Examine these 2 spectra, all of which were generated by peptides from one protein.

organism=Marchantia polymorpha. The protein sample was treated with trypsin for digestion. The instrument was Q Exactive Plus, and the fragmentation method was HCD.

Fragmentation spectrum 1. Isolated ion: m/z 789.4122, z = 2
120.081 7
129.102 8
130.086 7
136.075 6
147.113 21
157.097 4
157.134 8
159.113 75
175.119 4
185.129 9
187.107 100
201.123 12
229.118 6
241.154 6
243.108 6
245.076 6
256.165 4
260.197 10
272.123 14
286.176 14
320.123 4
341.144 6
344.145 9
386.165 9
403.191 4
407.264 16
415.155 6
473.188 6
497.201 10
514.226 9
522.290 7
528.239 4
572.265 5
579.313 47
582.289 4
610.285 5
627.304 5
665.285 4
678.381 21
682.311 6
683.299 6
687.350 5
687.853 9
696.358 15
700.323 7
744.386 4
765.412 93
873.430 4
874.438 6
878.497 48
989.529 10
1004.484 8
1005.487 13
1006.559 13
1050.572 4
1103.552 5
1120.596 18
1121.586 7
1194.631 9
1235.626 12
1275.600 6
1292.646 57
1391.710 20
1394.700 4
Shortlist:
  SVVGDNQISVGDFLK - secure, 99%
Assigned peaks:
120.081 7 imm F
129.102 8 y1-H2O
130.086 7 y1-NH3
136.075 6 ?
147.113 21 y1
157.097 4 internal-VG
157.134 8 ?
159.113 75 a2
175.119 4 ?
185.129 9 ?
187.107 100 b2
201.123 12 internal-IS
229.118 6 ?
241.154 6 ?
243.108 6 internal-NQ
245.076 6 ?
256.165 4 internal-VVG
260.197 10 y2
272.123 14 internal-VGD
286.176 14 b3
320.123 4 internal-GDF
341.144 6 ?
344.145 9 ?
386.165 9 internal-VGDN
403.191 4 ?
407.264 16 y3
415.155 6 internal-GDNQ
473.188 6 ?
497.201 10 ?
514.226 9 ?
522.290 7 y4
528.239 4 ?
572.265 5 b6
579.313 47 y5
582.289 4 ?
610.285 5 ?
627.304 5 ?
665.285 4 ?
678.381 21 y6
682.311 6 b7-H2O
683.299 6 b7-NH3
687.350 5 y13-H2O 2+
687.853 9 y13-NH3 2+
696.358 15 y13 2+
700.323 7 b7
744.386 4 ?
765.412 93 y7
873.430 4 ?
874.438 6 ?
878.497 48 y8
989.529 10 y9-NH3
1004.484 8 ?
1005.487 13 ?
1006.559 13 y9
1050.572 4 ?
1103.552 5 ?
1120.596 18 y10
1121.586 7 ?
1194.631 9 ?
1235.626 12 y11
1275.600 6 ?
1292.646 57 y12
1391.710 20 y13
1394.700 4 ?

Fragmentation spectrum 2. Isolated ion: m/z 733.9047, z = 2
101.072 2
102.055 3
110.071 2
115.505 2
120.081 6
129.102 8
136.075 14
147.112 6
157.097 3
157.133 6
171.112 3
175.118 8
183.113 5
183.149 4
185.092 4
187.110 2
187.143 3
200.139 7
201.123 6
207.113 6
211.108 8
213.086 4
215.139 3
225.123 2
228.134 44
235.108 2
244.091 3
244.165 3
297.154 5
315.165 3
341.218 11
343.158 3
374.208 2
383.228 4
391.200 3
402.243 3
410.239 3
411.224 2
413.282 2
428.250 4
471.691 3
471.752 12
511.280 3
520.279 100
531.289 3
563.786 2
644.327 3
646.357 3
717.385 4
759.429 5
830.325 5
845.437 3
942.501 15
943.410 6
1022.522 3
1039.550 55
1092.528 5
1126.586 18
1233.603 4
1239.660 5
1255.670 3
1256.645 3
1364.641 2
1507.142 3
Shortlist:
  LNLSPPQSVENLR - secure, 99%
Assigned peaks:
101.072 2 imm Q
102.055 3 imm E
110.071 2 ?
115.505 2 ?
120.081 6 ?
129.102 8 ?
136.075 14 ?
147.112 6 ?
157.097 3 internal-SP-CO
157.133 6 ?
171.112 3 ?
175.118 8 y1
183.113 5 internal-LS-H2O
183.149 4 ?
185.092 4 internal-SP
187.110 2 ?
187.143 3 ?
200.139 7 a2
201.123 6 internal-LS
207.113 6 ?
211.108 8 b2-NH3
213.086 4 ?
215.139 3 ?
225.123 2 ?
228.134 44 b2
235.108 2 ?
244.091 3 internal-EN
244.165 3 ?
297.154 5 internal-NLS-H2O
315.165 3 internal-NLS
341.218 11 b3
343.158 3 internal-VEN
374.208 2 ?
383.228 4 ?
391.200 3 ?
402.243 3 y3
410.239 3 b4-H2O
411.224 2 b4-NH3
413.282 2 ?
428.250 4 b4
471.691 3 ?
471.752 12 y8 2+
511.280 3 y9-H2O 2+
520.279 100 y9 2+
531.289 3 y4
563.786 2 y10 2+
644.327 3 ?
646.357 3 ?
717.385 4 y6
759.429 5 ?
830.325 5 ?
845.437 3 y7
942.501 15 y8
943.410 6 ?
1022.522 3 y9-NH3
1039.550 55 y9
1092.528 5 ?
1126.586 18 y10
1233.603 4 ?
1239.660 5 y11
1255.670 3 ?
1256.645 3 ?
1364.641 2 ?
1507.142 3 ?

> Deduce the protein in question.
C2 domain-containing protein (AXG93_1783s1160, A0A176VCT9).

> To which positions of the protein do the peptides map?
SVVGDNQISVGDFLK (295-309), LNLSPPQSVENLR (486-498).

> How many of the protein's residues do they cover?
Residues covered: 28; residues in the protein: 945; coverage: 3%.